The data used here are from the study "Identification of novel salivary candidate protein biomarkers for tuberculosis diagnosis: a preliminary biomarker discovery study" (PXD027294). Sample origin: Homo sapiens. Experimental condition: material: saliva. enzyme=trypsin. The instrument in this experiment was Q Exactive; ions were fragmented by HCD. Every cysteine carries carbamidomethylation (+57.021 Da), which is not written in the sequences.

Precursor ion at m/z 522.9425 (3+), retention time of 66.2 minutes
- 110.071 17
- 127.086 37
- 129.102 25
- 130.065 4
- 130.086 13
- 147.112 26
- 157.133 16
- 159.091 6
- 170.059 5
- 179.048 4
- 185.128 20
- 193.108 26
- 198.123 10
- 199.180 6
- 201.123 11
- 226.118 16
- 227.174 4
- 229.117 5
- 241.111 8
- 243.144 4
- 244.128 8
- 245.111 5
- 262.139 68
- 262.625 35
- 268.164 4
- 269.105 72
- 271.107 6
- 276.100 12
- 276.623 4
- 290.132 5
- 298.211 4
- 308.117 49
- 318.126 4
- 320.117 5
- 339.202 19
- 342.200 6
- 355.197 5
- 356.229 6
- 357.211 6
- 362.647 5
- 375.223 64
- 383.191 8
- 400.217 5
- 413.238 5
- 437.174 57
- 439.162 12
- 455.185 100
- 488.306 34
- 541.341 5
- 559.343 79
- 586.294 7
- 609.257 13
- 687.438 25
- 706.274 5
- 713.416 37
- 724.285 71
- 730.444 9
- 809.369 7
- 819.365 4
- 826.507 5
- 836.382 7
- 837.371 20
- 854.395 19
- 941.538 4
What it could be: {"HMWPGDIK[+43.0058]AILDK": 0.90}
Molecular formula: C71H111N19O19S
Monoisotopic mass: 1565.8024 Da
Error: +2.1 ppm
Measured neutral mass: 1565.806 Da
Explained peaks: 147.112 is y1 +K, 262.139 is y2 +D, 375.223 is y3 +L, 488.306 is y4 +I, 559.343 is y5 +A, 730.444 is y6 +K[+43.0058], 269.105 is b2 +HM, 455.185 is b3 +W, 276.623 is b4^2+ +P, 609.257 is b5 +G, 724.285 is b6 +D, 362.647 is b6^2+, 837.371 is b7 +I, 129.102 is y1-H2O, 130.086 is y1-NH3, 244.128 is y2-H2O, 245.111 is y2-NH3, 357.211 is y3-H2O, 713.416 is y6-NH3, 826.507 is y7-NH3, 437.174 is b3-H2O, 706.274 is b6-H2O, 819.365 is b7-H2O, 241.111 is a2, 809.369 is a7, 157.133 is internal AI-CO, 185.128 is internal AI, 199.180 is internal IL-CO, 201.123 is internal DI-CO, 227.174 is internal IL, 229.117 is internal DI, 243.144 is internal K[+43.0058]A, 290.132 is internal MW-CO, 298.211 is internal AIL, 318.126 is internal MW, 342.200 is internal ILD, 356.229 is internal IK[+43.0058]A, 383.191 is internal PGDI, 400.217 is internal DIK[+43.0058], 413.238 is internal AILD, 110.071 is imm. H, 159.091 is imm. W